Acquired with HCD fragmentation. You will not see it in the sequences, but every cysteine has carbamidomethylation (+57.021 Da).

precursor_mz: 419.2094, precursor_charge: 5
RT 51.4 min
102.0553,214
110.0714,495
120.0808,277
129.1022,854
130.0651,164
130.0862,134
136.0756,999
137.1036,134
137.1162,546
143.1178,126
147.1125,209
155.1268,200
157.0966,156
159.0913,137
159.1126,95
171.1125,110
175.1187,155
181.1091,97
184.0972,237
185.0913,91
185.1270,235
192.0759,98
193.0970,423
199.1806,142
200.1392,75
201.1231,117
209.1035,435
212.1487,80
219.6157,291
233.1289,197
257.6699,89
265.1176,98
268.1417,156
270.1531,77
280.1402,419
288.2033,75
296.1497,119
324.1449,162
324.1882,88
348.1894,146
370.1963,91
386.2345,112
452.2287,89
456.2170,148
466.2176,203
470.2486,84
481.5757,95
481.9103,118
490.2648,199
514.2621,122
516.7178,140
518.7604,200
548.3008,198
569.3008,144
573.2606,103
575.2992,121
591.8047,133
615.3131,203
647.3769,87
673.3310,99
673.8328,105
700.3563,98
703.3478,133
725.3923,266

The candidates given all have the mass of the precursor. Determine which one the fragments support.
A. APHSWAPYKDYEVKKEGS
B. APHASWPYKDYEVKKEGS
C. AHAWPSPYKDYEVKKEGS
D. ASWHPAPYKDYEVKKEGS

Which one? C, AHAWPSPYKDYEVKKEGS. b and y ions with a match: 7 for A, 7 for B, 10 for C and 7 for D.

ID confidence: very high
Peak identities: 548.3008 [y5], 647.3769 [y6], 324.1882 [y6++], 470.2486 [y8++], 591.8047 [y10++], 673.3310 [y11++], 481.5757 [y12+++], 209.1035 [b2], 280.1402 [b3], 466.2176 [b4], 518.7604 [y9-H2O++], 181.1091 [a2], 102.0553 [immonium E], 110.0714 [immonium H], 136.0756 [immonium Y], 159.0913 [immonium W], 481.9103 [y12+++ iso1], 673.8328 [y11++ iso1]